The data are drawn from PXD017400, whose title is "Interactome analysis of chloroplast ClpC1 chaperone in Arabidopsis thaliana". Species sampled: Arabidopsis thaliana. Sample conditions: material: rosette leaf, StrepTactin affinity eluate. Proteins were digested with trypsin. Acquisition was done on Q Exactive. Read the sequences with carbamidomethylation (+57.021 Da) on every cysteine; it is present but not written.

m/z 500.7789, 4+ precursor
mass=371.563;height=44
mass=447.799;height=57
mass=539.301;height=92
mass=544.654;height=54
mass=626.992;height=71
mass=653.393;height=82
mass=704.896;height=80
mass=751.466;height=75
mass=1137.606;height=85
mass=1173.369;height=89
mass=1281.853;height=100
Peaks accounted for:
539.30  y(4)+
751.47  y(6)+ +VI
704.90  y(12)++
Rank 1: VAFHHATKEEVVIHNIR (prob. 0.60)
Neutral mass: 1999.086 Da